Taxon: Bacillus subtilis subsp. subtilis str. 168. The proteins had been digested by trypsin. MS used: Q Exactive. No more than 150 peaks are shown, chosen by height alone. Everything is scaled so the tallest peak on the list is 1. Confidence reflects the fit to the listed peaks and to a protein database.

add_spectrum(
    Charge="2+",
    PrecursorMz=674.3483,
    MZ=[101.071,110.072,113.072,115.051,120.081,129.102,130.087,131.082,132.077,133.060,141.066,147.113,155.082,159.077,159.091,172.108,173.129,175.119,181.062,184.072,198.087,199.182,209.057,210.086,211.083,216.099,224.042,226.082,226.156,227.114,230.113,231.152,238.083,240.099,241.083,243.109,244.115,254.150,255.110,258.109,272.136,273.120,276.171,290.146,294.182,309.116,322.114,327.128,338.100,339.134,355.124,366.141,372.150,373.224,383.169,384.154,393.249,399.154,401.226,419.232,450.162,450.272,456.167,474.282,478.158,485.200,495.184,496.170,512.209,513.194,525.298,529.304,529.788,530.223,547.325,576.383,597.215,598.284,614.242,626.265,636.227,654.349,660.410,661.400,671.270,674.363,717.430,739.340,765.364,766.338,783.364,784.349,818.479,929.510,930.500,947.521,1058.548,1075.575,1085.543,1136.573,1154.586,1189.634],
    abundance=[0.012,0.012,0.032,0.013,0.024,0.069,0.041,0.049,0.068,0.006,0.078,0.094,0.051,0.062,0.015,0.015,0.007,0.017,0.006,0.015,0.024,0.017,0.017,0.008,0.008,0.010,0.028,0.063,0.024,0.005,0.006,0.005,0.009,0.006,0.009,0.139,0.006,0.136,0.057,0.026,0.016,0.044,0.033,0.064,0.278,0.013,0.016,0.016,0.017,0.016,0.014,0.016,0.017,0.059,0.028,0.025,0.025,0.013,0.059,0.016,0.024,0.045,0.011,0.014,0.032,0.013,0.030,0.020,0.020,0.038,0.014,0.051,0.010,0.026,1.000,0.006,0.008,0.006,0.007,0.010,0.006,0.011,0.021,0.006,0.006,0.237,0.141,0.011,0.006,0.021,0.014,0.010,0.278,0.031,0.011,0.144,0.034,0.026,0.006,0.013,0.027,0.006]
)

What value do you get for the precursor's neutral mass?
1346.682 Da, the result of (m/z minus 1.00728) times 2.

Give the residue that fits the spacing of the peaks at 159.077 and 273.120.
The gap amounts to 114.043; the matching residue is asparagine (N) at residue mass 114.043.

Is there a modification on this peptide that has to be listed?
None to report.

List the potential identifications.
GTNQETGIPGVFK - secure

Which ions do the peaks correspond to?
immonium Q at 101.07 | immonium F at 120.08 | y1-H2O at 129.10 | y1-NH3 at 130.09 | a2 at 131.08 | b2-H2O at 141.07 | y1 at 147.11 | PG internal at 155.08 | b2 at 159.08 | TN-H2O internal at 198.09 | TN internal at 216.10 | QE-CO internal at 230.11 | QE-H2O internal at 240.10 | NQ internal at 243.11 | NQ internal iso1 at 244.12 | PGV internal at 254.15 | b3-H2O at 255.11 | QE internal at 258.11 | b3 at 273.12 | y2-H2O at 276.17 | y2 at 294.18 | NQE internal at 372.15 | b4-H2O at 383.17 | b4-NH3 at 384.15 | y3 at 393.25 | y8-NH3 2+ at 401.23 | y4 at 450.27 | b5-H2O at 512.21 | b5-NH3 at 513.19 | b5 at 530.22 | y5 at 547.33 | b6-NH3 at 614.24 | y6 at 660.41 | b7-NH3 at 671.27 | y7 at 717.43 | b8-H2O at 783.36 | b8-NH3 at 784.35 | y8 at 818.48 | y9-H2O at 929.51 | y9-NH3 at 930.50 | y9 at 947.52 | y10-NH3 at 1058.55 | y10 at 1075.58 | y11 at 1189.63

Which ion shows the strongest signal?
Peak at m/z 547.325, assigned y5: the last 5 residues (PGVFK), charge 1+.

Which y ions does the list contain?
y1, y2, y3, y4, y5, y6, y7, y8, y9, y10 and y11.

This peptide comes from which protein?
Aryl-phospho-beta-D-glucosidase BglC (bglC, P42403), residues 326 to 338.

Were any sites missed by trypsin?
Missed sites: 0.